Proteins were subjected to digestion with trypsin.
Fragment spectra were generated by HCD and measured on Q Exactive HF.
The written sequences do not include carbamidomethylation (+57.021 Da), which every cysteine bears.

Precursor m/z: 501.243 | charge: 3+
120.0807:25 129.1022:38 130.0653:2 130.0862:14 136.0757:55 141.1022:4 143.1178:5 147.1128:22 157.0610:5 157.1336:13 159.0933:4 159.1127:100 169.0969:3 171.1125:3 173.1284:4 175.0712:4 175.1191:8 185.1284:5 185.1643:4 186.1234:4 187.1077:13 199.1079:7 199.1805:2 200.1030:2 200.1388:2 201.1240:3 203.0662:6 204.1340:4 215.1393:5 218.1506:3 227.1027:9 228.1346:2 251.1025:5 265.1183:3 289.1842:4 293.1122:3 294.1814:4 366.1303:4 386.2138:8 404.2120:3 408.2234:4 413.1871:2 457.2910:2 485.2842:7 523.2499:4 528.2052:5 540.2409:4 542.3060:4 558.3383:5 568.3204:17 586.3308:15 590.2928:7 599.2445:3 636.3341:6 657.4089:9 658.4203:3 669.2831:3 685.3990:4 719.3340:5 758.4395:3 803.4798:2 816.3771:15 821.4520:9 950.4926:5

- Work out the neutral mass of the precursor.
  1500.707 Da, obtained as 3 × (m/z − 1.00728).

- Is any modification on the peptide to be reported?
  No, none to report.

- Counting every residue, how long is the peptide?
  Residues: 13.

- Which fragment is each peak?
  {"120.0807": "immonium F", "129.1022": "y1-H2O", "130.0862": "y1-NH3", "136.0757": "immonium Y", "147.1128": "y1", "159.1127": "a2", "169.0969": "b2-H2O", "175.0712": "SD-CO internal", "186.1234": "GK internal", "187.1077": "b2", "203.0662": "SD internal", "265.1183": "YE-CO internal", "293.1122": "YE internal", "294.1814": "y2", "366.1303": "SDY internal", "408.2234": "y3", "523.2499": "y4", "636.3341": "y5", "821.4520": "y7", "950.4926": "y8"}

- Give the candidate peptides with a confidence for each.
  1. SVSDYEGKLDNFK (confidence 0.99)

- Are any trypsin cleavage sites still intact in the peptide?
  After K8; 1 in total.

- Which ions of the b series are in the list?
  b2.